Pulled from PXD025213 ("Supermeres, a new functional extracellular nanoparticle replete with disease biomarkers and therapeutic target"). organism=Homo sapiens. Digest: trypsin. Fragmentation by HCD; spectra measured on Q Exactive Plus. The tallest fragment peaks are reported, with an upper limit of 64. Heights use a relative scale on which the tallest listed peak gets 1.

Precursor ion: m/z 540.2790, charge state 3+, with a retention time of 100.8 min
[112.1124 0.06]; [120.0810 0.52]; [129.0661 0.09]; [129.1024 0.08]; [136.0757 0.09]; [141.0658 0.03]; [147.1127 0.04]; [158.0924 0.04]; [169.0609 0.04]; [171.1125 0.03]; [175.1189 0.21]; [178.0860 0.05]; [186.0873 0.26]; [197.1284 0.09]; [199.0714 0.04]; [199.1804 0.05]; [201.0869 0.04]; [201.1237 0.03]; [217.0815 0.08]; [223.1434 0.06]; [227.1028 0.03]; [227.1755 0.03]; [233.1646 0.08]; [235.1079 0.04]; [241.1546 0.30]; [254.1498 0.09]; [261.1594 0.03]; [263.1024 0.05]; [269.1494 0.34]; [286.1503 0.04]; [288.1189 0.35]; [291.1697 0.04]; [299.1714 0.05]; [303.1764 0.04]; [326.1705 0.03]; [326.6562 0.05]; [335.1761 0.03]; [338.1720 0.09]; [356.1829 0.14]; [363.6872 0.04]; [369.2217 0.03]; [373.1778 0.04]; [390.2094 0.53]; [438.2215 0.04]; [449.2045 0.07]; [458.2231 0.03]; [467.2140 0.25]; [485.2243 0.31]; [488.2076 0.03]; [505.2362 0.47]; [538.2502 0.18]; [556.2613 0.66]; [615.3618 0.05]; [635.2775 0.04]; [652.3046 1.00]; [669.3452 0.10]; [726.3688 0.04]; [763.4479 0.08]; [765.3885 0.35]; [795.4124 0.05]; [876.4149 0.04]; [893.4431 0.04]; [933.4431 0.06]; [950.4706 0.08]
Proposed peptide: (+26)-ELSEALGQIFDSQR
Confidence: strong
Lower-ranked matches: -
Theoretical neutral mass: 1617.7999 Da
Error: +9.5 ppm
Explained intensity: 84%
From protein: Galectin-3-binding protein (LGALS3BP, Q08380)
Species: Homo sapiens
Neutral mass: 1617.815 Da
Ions assigned:
- F immonium, 120.0810
- y1-17, 158.0924
- internal LG, 171.1125
- y1, 175.1189
- internal GQ, 186.0873
- internal SE-18, 199.0714
- internal EA, 201.0869
- internal LS, 201.1237
- internal SE, 217.0815
- internal IF-28, 233.1646
- internal FD-28, 235.1079
- a2, 241.1546
- internal IF, 261.1594
- internal FD, 263.1024
- b2, 269.1494
- y2-17, 286.1503
- internal SEA, 288.1189
- internal LGQ, 299.1714
- y2, 303.1764
- y5(2+), 326.6562
- b3-18, 338.1720
- b3, 356.1829
- y3, 390.2094
- y7-18(2+), 438.2215
- b4-18, 467.2140
- b4, 485.2243
- y4-17, 488.2076
- y4, 505.2362
- b5-18, 538.2502
- b5, 556.2613
- y5-17, 635.2775
- y5, 652.3046
- b6, 669.3452
- b7, 726.3688
- y6, 765.3885
- y7-17, 876.4149
- y7, 893.4431
- y8-17, 933.4431
- y8, 950.4706